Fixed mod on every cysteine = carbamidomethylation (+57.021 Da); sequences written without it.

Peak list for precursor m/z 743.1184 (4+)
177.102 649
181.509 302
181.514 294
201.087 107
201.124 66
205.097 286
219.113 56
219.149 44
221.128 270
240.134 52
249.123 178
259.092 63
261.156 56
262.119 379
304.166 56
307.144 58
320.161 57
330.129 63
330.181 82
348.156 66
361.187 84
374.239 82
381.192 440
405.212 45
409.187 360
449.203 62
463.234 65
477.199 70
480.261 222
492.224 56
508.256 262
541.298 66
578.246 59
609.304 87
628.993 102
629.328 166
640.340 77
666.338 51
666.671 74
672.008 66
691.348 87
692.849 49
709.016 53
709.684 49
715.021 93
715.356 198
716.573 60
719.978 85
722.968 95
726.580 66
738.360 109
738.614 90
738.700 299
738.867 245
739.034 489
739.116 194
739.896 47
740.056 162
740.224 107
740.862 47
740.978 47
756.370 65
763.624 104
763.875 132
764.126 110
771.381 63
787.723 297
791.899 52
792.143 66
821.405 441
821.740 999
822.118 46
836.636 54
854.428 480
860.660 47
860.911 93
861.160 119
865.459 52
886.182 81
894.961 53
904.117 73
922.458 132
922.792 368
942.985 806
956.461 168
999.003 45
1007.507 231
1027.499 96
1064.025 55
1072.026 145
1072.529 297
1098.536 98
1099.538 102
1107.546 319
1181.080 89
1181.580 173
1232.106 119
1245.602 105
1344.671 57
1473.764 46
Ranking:
  GFGFVTFAEEPSVEKVFAAGQMHELGGK [firm]
Modified residues: none
Elemental formula: C136H201N33O40S
Calculated monoisotopic mass: 2968.4429 Da
Precursor mass error: +0.5 ppm
Intensity explained: 76%
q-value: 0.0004
Organism: Chlamydomonas reinhardtii
Neutral mass: 2968.444 Da
Annotated peaks: {"261.156": "y3 +GGK", "374.239": "y4 +L", "640.340": "y6 +HE", "771.381": "y7 +M", "1027.499": "y10 +AGQ", "1098.536": "y11 +A", "1245.602": "y12 +F", "1344.671": "y13 +V", "942.985": "y18^2", "628.993": "y18^3", "672.008": "y19^3 +E", "1072.026": "y20^2 +E", "715.021": "y20^3", "1107.546": "y21^2 +A", "738.700": "y21^3", "1181.080": "y22^2 +F", "787.723": "y22^3", "821.405": "y23^3 +T", "854.428": "y24^3 +V", "922.458": "y26^3 +GF", "205.097": "b2 +GF", "262.119": "b3 +G", "409.187": "b4 +F", "508.256": "b5 +V", "609.304": "b6 +T", "756.370": "b7 +F", "1007.507": "b19^2", "738.360": "b7-H2O", "177.102": "a2", "381.192": "a4", "480.261": "a5", "738.614": "parent-H2O^4", "738.867": "parent-NH3^4", "201.087": "AE internal", "201.124": "VT internal", "219.113": "FA internal", "221.128": "TF-CO internal", "249.123": "TF internal", "259.092": "EE internal", "304.166": "GFV internal", "320.161": "TFA internal", "330.129": "AEE internal", "348.156": "FAE internal", "405.212": "GFVT internal", "449.203": "TFAE internal", "477.199": "FAEE internal", "541.298": "PSVEK internal", "629.328": "y18^3+i", "715.356": "y20^3+i", "739.034": "y21^3+i", "739.116": "parent-NH3^4+i", "821.740": "y23^3+i", "922.792": "y26^3+i", "1072.529": "y20^2+i", "1099.538": "y11+i", "1181.580": "y22^2+i"}

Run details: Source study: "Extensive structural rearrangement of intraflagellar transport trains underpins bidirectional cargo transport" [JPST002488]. The sample under study is from Chlamydomonas reinhardtii. Sample details: strain: CC-4422 (dhc1b-3, mt+); genotype: dhc1b-3 temperature-sensitive dynein-2 heavy chain mutant; material: cilia; treatment: 34 °C for 10 hours, in situ DSSO cross-linking; medium: Tris-acetate-phosphate (TAP); extract: DSSO cross-linked peptides, size exclusion chromatography fraction; fraction: SEC A4. The digestion used trypsin. Mass spectrometer used: Orbitrap Eclipse.